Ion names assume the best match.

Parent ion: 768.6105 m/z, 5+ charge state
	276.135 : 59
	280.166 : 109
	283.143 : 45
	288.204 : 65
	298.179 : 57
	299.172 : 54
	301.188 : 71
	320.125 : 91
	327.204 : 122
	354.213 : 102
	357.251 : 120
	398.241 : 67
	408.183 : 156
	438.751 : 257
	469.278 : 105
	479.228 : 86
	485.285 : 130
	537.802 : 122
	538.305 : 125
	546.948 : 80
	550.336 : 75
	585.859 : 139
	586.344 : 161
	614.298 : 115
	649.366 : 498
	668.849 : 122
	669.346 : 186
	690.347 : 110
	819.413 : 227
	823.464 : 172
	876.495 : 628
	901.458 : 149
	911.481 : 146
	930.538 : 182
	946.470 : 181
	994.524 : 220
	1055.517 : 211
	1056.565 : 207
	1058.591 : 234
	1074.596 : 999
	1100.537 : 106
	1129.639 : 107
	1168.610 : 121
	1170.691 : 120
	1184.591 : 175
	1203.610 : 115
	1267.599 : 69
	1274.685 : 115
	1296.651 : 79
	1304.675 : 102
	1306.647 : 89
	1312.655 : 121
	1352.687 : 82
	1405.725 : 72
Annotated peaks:
280.166: int PTV-H2O
288.204: y2
298.179: int PTV
299.172: int VQA
327.204: b3
354.213: int PQK
398.241: b4
438.751: y7++
469.278: b5
537.802: y9++
538.305: b6-H2O
550.336: y4
823.464: b9-H2O
876.495: y7
1074.596: y9
1304.675: y11
1405.725: y12
Match: VVQAASATLPTVPQKPSQNFQIQTTEPTPTQVYIR
Certainty: good
PTMs: none
Chemical formula: C171H276N46O54
Intensity explained: 38%
Bonds covered: 9 of 34
From protein: Transcription factor Sp2 (Sp2, Q9D2H6)
Species: Mus musculus
Precursor neutral mass: 3838.016 Da

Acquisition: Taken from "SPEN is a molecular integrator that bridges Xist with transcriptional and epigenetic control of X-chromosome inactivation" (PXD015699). Sample from Mus musculus. Conditions of this sample: material: nuclear extract; extract: GFP-trap immunoprecipitate. The protein sample was treated with trypsin for digestion. Fragmentation: HCD; instrument: Q Exactive HF-X.